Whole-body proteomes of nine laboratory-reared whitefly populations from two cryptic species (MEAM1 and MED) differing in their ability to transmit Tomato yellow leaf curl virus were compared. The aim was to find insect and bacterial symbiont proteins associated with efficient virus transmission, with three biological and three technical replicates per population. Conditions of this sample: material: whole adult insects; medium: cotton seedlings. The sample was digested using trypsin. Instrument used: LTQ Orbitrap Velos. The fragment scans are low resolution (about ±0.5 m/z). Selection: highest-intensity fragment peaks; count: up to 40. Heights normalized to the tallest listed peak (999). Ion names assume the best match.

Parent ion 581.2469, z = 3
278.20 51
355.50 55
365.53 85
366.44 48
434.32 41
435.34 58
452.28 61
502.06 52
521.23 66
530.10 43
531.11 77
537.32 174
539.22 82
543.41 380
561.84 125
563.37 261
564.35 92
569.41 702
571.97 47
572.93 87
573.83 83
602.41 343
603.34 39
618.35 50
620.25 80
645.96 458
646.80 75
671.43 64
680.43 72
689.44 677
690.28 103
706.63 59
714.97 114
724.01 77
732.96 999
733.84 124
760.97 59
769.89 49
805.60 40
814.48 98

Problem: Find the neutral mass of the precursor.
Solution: With 1.00728 as the proton mass, (m/z − 1.00728) × 3 = 1740.719 Da.

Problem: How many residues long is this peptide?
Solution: Its length is 19 residues.

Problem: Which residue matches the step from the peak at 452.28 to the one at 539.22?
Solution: Delta = 86.94; match: serine (S) (residue mass 87.03).

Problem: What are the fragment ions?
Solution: y6 = 620.25, y13²⁺ = 602.41, y14²⁺ = 645.96, y15²⁺ = 689.44, y16²⁺ = 732.96, y17²⁺ = 814.48, y17³⁺ = 543.41, b3 = 278.20, b5 = 452.28, b6 = 539.22, b13²⁺ = 561.84, b17²⁺ = 769.89

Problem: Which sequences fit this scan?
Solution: GGYSSSGSGSHSAAETDGK
Confidence in the match: 99%

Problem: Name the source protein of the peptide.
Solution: Uncharacterized protein (BEMITA_LOCUS8899, A0A9P0AAG8), residues 68 to 86.

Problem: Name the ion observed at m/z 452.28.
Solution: m/z: 452.28 | Ion: b5 | Description: the first 5 residues (GGYSS), charge 1+

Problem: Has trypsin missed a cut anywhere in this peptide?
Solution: No site was missed.